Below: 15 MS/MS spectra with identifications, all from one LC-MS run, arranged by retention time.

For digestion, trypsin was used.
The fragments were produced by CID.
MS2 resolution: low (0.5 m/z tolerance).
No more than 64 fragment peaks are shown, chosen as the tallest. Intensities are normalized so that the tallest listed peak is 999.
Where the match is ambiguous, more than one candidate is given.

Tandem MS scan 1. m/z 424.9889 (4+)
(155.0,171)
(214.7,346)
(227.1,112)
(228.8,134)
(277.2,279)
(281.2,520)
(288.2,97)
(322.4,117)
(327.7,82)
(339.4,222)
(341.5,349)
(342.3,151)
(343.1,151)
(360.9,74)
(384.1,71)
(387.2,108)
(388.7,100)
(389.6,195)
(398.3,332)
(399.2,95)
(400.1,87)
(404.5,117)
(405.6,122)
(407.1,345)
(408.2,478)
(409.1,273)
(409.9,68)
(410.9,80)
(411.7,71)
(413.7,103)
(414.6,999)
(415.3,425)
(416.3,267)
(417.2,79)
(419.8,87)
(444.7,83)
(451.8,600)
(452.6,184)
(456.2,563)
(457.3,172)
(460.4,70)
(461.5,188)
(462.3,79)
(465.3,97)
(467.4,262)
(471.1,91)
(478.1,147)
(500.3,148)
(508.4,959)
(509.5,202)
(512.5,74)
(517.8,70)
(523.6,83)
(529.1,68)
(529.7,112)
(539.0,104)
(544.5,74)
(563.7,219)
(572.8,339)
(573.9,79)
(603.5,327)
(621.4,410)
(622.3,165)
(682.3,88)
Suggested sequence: SRVLPELEEIREAR, 99%
Molecular formula: C72H125N23O24 | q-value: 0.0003
Matched peaks:
ion	m/z
b2-NH3	227.1
b4++	228.8
b5++	277.2
b7++	398.3
y10+++	414.6
y7++	451.8
b4	456.2
b4 isotope	457.3
y8++	508.4
y9++	572.8
y10++	621.4
b6	682.3

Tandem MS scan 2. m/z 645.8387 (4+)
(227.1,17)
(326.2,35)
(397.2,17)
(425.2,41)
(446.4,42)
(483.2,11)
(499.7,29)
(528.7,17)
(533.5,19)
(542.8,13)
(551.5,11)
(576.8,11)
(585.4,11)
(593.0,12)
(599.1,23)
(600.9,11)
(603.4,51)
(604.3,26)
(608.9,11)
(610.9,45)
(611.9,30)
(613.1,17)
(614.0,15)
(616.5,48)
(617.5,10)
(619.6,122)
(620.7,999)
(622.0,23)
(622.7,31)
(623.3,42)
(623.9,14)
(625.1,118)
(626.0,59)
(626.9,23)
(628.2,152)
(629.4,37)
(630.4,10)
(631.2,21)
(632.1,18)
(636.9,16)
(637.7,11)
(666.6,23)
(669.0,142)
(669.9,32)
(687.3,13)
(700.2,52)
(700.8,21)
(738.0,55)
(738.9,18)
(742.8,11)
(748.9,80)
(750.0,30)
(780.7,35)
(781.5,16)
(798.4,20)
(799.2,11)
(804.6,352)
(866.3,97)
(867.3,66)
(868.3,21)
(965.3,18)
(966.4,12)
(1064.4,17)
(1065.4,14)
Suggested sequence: AVAQLTYHSLC[Carbamidomethyl]PPDDLANRGLLR, 99%
Molecular formula: C112H182N34O34S | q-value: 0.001
Matched peaks:
ion	m/z
y12+++	446.4
y13+++	499.7
y11++	620.7
y17+++	666.6
y12++	669.0
y18+++	700.2
y13++	748.9
y21+++	804.6
b8-H2O	866.3
b8-H2O isotope	867.3

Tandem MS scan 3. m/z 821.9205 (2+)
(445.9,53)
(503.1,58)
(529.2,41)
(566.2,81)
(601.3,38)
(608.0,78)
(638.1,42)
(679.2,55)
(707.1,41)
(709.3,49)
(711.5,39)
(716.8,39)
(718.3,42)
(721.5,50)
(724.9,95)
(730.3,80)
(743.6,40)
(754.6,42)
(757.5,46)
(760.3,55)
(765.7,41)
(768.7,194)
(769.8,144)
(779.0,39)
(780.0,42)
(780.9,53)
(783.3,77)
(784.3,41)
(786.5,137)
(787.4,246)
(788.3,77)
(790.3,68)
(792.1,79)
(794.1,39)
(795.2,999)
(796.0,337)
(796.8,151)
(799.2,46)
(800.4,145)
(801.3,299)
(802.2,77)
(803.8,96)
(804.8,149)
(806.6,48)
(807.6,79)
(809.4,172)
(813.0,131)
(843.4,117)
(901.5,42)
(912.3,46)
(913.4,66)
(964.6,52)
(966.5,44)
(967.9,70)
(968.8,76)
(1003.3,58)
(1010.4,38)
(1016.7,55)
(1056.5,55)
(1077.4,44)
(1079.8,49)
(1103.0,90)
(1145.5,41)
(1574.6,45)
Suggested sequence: [Gln->pyro-Glu]-QGFLHLQQQQTFGK, 90%
Molecular formula: C75H111N21O21 | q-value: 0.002
Matched peaks:
ion	m/z
b5	566.2
y10++	608.0
b6	679.2
b7-NH3	790.3
b7	807.6
p-H2O++	813.0
y8	964.6
y9	1077.4

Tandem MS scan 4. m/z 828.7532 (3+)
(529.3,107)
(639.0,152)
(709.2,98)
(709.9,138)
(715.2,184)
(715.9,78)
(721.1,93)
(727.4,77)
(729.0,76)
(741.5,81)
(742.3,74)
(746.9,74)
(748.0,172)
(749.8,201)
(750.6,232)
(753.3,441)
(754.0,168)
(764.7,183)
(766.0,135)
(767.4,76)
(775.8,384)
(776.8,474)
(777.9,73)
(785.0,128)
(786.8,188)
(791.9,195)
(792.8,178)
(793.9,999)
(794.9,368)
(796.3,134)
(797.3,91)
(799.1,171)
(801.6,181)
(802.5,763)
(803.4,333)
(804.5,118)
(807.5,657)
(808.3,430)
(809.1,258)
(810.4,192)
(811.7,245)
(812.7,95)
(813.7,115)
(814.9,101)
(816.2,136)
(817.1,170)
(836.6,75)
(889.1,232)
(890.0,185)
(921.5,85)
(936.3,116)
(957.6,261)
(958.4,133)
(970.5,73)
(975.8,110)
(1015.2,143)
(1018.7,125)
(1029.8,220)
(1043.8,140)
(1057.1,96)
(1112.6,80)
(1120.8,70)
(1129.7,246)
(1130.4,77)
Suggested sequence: LIDNDHYDSENIAAIRDGLLAR, 90%
Molecular formula: C106H170N32O37 | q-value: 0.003
Matched peaks:
ion	m/z
y5	529.3
b12++ or y19+++	715.2
y20+++	753.3
y15++	807.5
y16++	889.1
y17++	957.6
y18++	1015.2
y20++	1129.7

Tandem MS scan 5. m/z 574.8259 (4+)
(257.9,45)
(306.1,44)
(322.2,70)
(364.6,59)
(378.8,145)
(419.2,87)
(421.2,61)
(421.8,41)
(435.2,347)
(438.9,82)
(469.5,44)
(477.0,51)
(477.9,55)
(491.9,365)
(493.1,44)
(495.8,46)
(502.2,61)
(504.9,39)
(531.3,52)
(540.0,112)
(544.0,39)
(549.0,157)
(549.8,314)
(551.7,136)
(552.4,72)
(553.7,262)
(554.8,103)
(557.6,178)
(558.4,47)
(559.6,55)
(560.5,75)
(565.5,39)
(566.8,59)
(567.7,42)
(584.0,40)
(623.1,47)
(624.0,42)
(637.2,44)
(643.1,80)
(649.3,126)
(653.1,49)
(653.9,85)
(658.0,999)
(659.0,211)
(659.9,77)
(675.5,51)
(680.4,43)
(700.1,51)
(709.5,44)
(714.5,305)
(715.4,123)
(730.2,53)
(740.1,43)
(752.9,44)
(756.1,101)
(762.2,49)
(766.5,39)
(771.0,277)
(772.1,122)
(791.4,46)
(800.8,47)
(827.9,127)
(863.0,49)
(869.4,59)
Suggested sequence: RHMFALLLPNISDASIELKK, 90%
Molecular formula: C104H174N28O28S | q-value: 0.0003
Matched peaks:
ion	m/z
b6++	378.8
b7++	435.2
y12+++	438.9
b8++	491.9
b11++	653.9
y12++	658.0
y13++	714.5
y14++	771.0
y15++	827.9
b7	869.4

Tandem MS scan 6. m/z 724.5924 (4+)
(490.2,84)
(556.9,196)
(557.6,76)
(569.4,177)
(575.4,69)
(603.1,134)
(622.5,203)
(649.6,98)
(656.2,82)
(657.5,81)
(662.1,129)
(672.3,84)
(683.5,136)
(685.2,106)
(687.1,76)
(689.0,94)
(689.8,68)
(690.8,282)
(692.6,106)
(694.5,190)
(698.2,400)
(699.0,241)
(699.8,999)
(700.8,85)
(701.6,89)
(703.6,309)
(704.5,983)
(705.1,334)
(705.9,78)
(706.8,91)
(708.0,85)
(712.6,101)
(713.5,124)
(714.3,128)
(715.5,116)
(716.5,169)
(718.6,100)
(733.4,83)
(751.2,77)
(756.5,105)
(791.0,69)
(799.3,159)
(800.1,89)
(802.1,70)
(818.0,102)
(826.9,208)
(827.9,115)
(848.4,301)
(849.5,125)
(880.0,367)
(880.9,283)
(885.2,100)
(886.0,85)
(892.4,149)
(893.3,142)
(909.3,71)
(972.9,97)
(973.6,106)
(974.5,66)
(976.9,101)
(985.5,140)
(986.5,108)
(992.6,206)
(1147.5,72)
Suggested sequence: RDVNEAIQWMEEKEPQLTSEDYGK, 90%
Molecular formula: C124H191N33O45S | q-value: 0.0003
Matched peaks:
ion	m/z
b9++	556.9
b10++	622.5
b6	685.2
b11++	687.1
y6	698.2
b17+++	699.8
b12++	751.2
y7	799.3
y7 isotope	800.1
y14++	826.9
b14++	880.0
b8-NH3	909.3
y16++	985.5
b16++	992.6

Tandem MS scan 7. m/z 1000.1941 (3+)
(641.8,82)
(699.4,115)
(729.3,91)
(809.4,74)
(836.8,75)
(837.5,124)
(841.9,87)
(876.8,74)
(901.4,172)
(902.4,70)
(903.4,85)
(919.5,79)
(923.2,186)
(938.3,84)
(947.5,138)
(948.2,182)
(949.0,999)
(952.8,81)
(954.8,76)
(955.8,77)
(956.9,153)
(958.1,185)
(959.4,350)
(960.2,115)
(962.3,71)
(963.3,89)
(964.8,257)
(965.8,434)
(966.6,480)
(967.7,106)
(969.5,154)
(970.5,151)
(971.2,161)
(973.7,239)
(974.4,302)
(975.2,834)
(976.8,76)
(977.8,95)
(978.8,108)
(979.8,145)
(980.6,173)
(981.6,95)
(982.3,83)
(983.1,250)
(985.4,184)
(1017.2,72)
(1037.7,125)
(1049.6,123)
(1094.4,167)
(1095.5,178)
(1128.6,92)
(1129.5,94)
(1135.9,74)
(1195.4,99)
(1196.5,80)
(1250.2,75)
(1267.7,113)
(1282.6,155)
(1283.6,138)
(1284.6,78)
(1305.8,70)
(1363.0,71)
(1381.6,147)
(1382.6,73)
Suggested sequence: SRTQLISDGGIFDQVVSTGGGGHVQLLTR, 90%
Molecular formula: C128H212N40O43 | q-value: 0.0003
Matched peaks:
ion	m/z
y13++	641.8
b6	699.4
y6	729.3
b15++	809.4
b8	901.4
y8	923.2
b18++	952.8
y9-H2O	962.3
y28+++	971.2
y21++	1049.6
y11	1094.4
b11	1128.6
y12	1195.4
y12 isotope	1196.5
y13	1282.6
y13 isotope	1283.6
b26++	1305.8
y14	1381.6
y14 isotope	1382.6

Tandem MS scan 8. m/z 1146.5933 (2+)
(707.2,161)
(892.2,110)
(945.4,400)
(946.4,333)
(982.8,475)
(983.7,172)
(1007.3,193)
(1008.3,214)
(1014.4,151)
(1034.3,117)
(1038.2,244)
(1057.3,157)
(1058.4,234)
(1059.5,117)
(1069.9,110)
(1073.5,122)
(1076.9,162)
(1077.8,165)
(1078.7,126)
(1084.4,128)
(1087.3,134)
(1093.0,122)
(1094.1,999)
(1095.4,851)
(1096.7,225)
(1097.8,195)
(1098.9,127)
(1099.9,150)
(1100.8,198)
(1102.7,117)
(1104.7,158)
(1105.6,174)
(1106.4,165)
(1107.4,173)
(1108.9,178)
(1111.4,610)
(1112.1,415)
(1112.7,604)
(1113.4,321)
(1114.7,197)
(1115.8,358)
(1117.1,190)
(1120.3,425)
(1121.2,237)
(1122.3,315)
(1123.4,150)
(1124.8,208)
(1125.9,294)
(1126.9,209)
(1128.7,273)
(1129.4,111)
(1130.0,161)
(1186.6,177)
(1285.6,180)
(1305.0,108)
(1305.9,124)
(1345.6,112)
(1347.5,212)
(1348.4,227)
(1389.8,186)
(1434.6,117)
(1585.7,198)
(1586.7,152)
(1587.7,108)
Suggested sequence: HGGAVGIDGQDVQLPFLQGDLR, 90%
Molecular formula: C100H158N30O32 | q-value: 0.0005
Matched peaks:
ion	m/z
b8	707.2
b10	892.2
y8	945.4
b11	1007.3
y9	1058.4
y9 isotope	1059.5
y10	1186.6
y11	1285.6
b14	1347.5
y14	1585.7
y14 isotope	1586.7

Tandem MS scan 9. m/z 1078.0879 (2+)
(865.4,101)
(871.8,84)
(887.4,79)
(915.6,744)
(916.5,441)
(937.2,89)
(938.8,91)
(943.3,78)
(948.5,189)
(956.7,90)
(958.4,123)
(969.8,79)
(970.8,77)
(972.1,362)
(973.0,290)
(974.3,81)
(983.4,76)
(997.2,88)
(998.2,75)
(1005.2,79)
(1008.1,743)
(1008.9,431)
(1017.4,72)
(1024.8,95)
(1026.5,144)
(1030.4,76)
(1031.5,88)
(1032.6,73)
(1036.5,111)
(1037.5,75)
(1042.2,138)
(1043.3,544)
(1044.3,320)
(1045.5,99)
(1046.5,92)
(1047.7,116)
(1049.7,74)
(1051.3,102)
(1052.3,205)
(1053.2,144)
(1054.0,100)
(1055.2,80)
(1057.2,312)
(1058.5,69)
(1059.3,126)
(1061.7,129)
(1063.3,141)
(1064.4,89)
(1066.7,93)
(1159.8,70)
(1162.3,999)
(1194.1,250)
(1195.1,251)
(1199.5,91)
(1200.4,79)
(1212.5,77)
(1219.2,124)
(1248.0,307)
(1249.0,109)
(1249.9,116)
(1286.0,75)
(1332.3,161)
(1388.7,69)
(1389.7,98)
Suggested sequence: LVLPSGMEELQAQLEKELK, 90%
Molecular formula: C95H163N23O31S | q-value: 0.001
Matched peaks:
ion	m/z
y7	887.4
y16++	915.6
y8	958.4
y17++	972.1

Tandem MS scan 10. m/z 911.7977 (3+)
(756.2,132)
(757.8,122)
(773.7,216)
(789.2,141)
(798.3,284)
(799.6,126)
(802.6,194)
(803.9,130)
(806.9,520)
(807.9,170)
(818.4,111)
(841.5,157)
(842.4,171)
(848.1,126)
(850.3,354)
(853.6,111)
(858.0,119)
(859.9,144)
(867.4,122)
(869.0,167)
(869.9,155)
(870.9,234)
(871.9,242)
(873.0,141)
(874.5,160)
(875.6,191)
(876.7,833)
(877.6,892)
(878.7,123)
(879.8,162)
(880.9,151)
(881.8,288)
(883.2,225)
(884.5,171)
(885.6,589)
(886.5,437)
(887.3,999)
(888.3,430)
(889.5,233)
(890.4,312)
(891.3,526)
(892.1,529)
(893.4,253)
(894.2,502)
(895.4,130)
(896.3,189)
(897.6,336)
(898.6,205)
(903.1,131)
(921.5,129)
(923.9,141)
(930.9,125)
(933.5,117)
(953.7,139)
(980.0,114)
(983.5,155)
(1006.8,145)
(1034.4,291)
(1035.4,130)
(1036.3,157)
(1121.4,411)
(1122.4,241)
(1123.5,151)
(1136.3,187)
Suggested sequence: NPDQRGDLLIEFDVSFPDVISAASK, 90%
Molecular formula: C121H189N31O41 | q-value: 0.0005
Matched peaks:
ion	m/z
b14++	806.9
b15++	850.3
y9	887.3
y9 isotope	888.3
b8	896.3
b16++	923.9
y10	1034.4
y10 isotope	1035.4
y11	1121.4

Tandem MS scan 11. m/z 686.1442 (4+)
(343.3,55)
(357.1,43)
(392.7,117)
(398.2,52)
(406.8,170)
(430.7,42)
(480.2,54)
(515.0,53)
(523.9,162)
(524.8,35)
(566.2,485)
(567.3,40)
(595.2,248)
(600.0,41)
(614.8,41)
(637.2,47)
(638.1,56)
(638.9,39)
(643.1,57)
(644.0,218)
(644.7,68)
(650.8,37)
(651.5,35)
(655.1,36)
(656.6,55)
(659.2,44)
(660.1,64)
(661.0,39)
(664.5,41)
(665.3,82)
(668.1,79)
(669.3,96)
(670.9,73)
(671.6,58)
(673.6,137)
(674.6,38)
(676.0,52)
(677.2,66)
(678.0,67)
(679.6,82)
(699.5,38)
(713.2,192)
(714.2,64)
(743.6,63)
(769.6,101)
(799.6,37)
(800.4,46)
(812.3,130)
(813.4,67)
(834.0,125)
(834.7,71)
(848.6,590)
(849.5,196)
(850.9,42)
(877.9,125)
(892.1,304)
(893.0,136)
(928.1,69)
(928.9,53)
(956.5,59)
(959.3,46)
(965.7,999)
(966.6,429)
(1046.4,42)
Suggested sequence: NQDKNIVFSPLSISAALALVSLGAKGK, 90%
Molecular formula: C123H209N33O37 | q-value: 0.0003
Matched peaks:
ion	m/z
b7++	406.8
b9++	523.9
y18+++	566.2
y19+++	595.2
b6	713.2
b6 isotope	714.2
y16++	743.6
b7	812.3
b7 isotope	813.4
y25+++	834.0
y18++	848.6
y19++	892.1
y20++	965.7
b9	1046.4

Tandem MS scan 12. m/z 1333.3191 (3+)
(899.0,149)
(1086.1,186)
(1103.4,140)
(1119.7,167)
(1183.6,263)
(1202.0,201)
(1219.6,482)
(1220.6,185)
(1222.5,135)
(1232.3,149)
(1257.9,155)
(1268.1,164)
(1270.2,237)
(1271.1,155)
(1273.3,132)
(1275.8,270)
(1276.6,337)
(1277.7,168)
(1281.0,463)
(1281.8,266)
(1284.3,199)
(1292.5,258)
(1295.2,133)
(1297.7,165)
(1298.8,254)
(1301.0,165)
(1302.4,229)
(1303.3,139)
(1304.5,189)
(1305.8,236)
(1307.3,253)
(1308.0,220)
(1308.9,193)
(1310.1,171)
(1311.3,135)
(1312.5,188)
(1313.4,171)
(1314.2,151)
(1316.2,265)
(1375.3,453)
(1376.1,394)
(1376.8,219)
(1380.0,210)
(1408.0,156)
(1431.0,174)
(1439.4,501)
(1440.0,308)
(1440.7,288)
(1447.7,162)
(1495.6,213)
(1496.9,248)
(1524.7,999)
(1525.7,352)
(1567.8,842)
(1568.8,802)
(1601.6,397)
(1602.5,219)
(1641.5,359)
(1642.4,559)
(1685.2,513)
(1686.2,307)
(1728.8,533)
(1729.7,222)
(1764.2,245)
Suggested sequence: AAEEAASSFSGLQAQLAQAEQLAQSLQETAHQEQDALK, 90%
Molecular formula: C168H269N49O64 | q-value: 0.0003
Matched peaks:
ion	m/z
y16++	899.0
y20++	1119.7
y21++	1183.6
y23++	1275.8
b26++	1301.0
y25++	1375.3
y26++	1439.4
y27++	1495.6
y28++	1524.7
y29++	1567.8
y30++	1641.5
y31++	1685.2
y32++	1728.8
y33++	1764.2

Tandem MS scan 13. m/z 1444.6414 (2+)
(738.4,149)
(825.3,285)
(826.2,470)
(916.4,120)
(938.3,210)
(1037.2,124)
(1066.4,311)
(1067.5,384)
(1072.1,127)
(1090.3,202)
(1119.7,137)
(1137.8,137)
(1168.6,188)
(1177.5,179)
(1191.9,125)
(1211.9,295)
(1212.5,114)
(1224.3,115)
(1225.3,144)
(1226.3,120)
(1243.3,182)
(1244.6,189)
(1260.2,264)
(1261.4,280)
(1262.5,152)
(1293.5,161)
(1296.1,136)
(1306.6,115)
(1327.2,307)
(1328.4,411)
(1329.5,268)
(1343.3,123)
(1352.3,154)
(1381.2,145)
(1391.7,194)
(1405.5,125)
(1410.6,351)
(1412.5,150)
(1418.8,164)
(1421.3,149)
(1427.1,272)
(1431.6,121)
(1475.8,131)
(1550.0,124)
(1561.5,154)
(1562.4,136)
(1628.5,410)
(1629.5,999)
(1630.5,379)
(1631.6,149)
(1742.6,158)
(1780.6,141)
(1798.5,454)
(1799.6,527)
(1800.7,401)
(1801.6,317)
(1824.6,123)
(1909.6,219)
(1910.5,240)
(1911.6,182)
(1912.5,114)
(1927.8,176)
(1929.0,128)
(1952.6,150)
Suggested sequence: STDYANFYQGLWDC[Carbamidomethyl]TGALSDELSFK, 90%
Molecular formula: C129H182N30O44S | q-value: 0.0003
Matched peaks:
ion	m/z
y7	825.3
y8	938.3
y10	1066.4
b9-H2O	1072.1
b9	1090.3
b11-NH3	1243.3
b11	1260.2
y12	1327.2
b13	1561.5
b13 isotope	1562.4
y14	1628.5
y16-H2O	1780.6
y16	1798.5
y16 isotope	1799.6
y17-NH3	1909.6
y17-NH3 isotope	1910.5

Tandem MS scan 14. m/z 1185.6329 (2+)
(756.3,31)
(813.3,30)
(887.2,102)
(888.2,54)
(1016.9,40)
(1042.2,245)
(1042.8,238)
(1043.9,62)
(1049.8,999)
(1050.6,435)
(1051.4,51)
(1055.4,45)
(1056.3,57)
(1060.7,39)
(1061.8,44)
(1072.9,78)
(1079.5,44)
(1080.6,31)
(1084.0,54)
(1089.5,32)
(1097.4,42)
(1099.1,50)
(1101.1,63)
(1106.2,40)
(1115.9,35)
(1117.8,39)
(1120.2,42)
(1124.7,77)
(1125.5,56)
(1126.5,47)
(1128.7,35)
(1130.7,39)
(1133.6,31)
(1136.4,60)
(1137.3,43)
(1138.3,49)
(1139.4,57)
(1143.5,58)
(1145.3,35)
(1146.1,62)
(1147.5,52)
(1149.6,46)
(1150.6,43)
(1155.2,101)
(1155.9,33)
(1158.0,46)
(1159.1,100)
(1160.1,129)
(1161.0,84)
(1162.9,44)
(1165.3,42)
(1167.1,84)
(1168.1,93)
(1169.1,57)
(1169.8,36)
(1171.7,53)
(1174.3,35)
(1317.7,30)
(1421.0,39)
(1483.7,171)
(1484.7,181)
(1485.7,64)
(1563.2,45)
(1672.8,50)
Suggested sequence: DIEVLEGMPLFAELSGNLVPVK, 90%
Molecular formula: C108H176N24O33S | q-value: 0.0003
Matched peaks:
ion	m/z
b7	756.3
y8	813.3
b8	887.2
b8 isotope	888.2
b10-H2O	1079.5
b10-H2O isotope	1080.6
y14	1483.7
y14 isotope	1484.7

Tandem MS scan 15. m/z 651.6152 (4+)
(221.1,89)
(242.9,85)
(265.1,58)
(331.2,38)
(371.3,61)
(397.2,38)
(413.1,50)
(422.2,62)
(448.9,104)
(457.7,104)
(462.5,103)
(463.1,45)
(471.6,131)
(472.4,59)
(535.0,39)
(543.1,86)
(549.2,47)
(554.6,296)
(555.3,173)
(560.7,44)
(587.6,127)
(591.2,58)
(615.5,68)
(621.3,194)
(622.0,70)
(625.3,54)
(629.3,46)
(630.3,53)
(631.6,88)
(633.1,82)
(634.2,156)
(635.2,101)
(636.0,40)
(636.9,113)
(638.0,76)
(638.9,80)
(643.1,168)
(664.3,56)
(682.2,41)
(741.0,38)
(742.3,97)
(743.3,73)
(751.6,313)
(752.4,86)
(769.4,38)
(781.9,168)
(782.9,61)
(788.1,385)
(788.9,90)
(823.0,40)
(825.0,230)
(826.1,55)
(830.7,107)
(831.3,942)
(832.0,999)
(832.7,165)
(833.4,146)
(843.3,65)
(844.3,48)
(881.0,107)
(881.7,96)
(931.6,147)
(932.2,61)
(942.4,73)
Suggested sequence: IEKELETVC[Carbamidomethyl]NDVLALLDKFLIK, 99%
Molecular formula: C118H199N27O36S | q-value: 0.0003
Matched peaks:
ion	m/z
b2	242.9
b3	371.3
y11++	636.9
b6	742.3
y13++	751.6
y20+++	788.1
y14++	832.0
y15++	881.0
y16++	931.6
b8	942.4